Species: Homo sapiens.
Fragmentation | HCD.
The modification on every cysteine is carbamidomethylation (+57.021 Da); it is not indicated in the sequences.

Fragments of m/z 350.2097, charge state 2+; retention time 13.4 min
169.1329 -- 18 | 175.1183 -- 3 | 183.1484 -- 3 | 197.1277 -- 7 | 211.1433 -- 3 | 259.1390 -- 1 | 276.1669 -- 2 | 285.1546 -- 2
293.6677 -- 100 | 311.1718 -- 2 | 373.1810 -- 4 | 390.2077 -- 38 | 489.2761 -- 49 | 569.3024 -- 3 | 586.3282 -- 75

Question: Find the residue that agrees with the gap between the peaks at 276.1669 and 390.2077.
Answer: They sit 114.0408 apart, and that matches asparagine (N) (residue mass 114.0429).

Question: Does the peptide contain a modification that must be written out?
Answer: None.

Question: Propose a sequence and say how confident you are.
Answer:
#1 IPVNTR (confidence 99%)

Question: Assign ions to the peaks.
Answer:
- 175.12: y1
- 276.17: y2
- 390.21: y3
- 489.28: y4
- 586.33: y5
- 293.67: y5++
- 211.14: b2
- 259.14: y2-NH3
- 373.18: y3-NH3
- 569.30: y5-NH3
- 285.15: y5-NH3++
- 183.15: a2
- 169.13: internal PV-CO
- 197.13: internal PV
- 311.17: internal PVN

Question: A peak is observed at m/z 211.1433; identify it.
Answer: The identity of the m/z 211.1433 peak is b2: the first 2 residues (IP), charge 1+.

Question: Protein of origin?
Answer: Leucine-rich repeat-containing protein 4B (LRRC4B, Q9NT99), residues 84 to 89; the same sequence is also encoded elsewhere (other genes: 1).

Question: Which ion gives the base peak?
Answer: That peak, m/z 293.6677, is y5++: the last 5 residues (PVNTR), charge 2+.

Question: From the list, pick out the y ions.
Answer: y1, y2, y3, y4 and y5.